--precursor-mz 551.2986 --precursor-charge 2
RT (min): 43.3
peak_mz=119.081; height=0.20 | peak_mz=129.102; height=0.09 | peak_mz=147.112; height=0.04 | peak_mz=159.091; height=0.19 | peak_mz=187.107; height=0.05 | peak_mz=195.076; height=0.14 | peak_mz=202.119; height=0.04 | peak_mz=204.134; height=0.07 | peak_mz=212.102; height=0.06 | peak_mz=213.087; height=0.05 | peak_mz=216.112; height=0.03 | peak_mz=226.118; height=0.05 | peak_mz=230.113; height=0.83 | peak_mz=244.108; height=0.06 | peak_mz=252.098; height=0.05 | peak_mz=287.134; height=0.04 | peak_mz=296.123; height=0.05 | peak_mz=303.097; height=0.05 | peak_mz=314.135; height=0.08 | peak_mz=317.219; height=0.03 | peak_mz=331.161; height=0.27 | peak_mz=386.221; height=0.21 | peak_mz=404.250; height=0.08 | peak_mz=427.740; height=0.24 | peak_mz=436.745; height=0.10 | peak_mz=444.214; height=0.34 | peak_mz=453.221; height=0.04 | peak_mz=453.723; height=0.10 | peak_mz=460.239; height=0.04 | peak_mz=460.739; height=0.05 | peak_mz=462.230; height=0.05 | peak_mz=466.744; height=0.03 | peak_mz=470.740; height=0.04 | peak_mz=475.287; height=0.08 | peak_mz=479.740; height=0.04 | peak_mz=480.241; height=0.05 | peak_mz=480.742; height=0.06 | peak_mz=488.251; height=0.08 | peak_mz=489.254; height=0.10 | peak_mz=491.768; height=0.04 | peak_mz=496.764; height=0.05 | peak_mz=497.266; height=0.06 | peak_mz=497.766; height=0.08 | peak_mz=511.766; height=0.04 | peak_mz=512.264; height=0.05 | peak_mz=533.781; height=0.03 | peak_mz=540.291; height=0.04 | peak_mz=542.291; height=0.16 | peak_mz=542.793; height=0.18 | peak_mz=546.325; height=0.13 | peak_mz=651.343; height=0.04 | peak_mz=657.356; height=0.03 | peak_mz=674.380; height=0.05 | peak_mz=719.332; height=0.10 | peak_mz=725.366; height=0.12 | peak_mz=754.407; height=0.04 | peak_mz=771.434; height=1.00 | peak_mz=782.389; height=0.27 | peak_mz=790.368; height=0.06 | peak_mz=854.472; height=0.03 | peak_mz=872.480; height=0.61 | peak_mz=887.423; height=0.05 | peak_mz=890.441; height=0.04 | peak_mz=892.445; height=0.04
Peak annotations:
- y1-H2O, 129.10
- y1, 147.11
- y2-NH3, 187.11
- a2, 202.12
- y2, 204.13
- b2-H2O, 212.10
- b2-NH3, 213.09
- internal-PQ, 226.12
- b2, 230.11
- b3-NH3, 314.14
- y3, 317.22
- b3, 331.16
- y8^2+, 386.22
- y4, 404.25
- y9-H2O^2+, 427.74
- y9^2+, 436.75
- y5, 475.29
- y10-H2O^2+, 491.77
- p-H2O^2+, 542.29
- p-H2O^2+ iso1, 542.79
- y6, 546.33
- y7-NH3, 657.36
- y7, 674.38
- y8-NH3, 754.41
- y8, 771.43
- y9-H2O, 854.47
- y9, 872.48
Best match: TQTPQAASLGK
Confidence: near certain
Calculated monoisotopic mass: 1100.5826 Da | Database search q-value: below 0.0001 | From protein: 2-C-methyl-D-erythritol 4-phosphate cytidylyltransferase (ABID13_002328, A0ABV2FXC6) | Residues: 162-172 | Protein's organism: Enterocloster citroniae | Order not fixed by the main ion series: T1-Q2

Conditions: Experimental condition: material: cell lysate; treatment: vehicle (DMSO); time: 4 h. Proteolysis was carried out with trypsin. The data come from Orbitrap Fusion.